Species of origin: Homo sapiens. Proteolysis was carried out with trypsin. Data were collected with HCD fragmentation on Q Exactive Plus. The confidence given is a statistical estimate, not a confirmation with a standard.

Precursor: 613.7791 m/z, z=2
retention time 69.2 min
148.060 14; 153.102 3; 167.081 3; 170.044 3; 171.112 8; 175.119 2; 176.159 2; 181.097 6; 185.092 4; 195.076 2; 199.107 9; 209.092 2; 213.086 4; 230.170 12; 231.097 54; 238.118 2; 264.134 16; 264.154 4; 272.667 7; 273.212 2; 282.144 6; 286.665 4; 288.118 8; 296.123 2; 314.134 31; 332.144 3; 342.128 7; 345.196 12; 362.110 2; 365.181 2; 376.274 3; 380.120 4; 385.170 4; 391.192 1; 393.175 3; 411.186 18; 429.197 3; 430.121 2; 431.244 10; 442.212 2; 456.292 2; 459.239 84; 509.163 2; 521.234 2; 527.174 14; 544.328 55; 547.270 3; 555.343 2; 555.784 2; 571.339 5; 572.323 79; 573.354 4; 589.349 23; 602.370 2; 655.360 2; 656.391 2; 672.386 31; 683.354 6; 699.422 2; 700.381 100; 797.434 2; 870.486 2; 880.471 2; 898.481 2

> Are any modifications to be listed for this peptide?
Yes. The peptide carries the following: a TMT 6/10/11-plex tag on the N-terminus and phosphorylation on T7.

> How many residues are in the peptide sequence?
The peptide has 8 residues.

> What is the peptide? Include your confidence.
  (+229.16)-DNIQPTT(+79.97)E [0.99]

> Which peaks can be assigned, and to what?
  148.060 y(1)
  171.112 int. PT-CO
  181.097 int. PT-H2O
  199.107 int. PT
  230.170 intact tag
  231.097 y(2)-H3PO4
  332.144 y(3)-H3PO4
  345.196 b(1)
  362.110 int. PTT(+79.97)-H2O
  380.120 int. PTT(+79.97)
  429.197 y(4)-H3PO4
  430.121 y(3)
  431.244 a(2)
  442.212 b(2)-NH3
  459.239 b(2)
  509.163 y(4)-H2O
  527.174 y(4)
  544.328 a(3)
  572.323 b(3)
  672.386 a(4)
  683.354 b(4)-NH3
  700.381 b(4)
  797.434 b(5)
  870.486 a(6)
  880.471 b(6)-H2O
  898.481 b(6)